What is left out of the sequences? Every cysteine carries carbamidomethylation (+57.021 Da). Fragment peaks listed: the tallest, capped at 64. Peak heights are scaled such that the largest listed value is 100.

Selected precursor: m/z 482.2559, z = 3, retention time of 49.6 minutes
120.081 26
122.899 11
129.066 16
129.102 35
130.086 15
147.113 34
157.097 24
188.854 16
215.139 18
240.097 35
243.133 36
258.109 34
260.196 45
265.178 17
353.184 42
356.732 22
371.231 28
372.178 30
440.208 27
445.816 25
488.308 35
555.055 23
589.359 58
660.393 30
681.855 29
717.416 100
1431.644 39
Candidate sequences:
  EQLEEVGATVELK (99%)
Formula: C62H105N15O24 | Calculated mass: 1443.7457 Da | Precursor error: +0.1 ppm | From protein: Large ribosomal subunit protein bL12 (rplL, P66061) | Protein positions: 110-122 | Organism: Staphylococcus aureus | Stretches of unproven order: E1-Q2, L3-V6, V10-E11
Assigned peaks: 147.11 = y1, 260.20 = y2, 488.31 = y4, 589.36 = y5, 660.39 = y6, 717.42 = y7, 258.11 = b2, 129.10 = y1-H2O, 130.09 = y1-NH3, 371.23 = y3-H2O, 240.10 = b2-H2O, 353.18 = b3-H2O, 129.07 = internal GA, 157.10 = internal VG, 215.14 = internal LE-CO, 243.13 = internal LE, 372.18 = internal LEE

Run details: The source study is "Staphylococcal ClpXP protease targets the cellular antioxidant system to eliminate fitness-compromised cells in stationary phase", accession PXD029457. The sample was prepared from Staphylococcus aureus. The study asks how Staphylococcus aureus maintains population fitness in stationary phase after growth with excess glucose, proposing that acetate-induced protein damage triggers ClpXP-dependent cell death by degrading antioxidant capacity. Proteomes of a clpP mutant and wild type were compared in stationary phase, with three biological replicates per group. The sample was digested using trypsin. MS instrument: Orbitrap Fusion Lumos.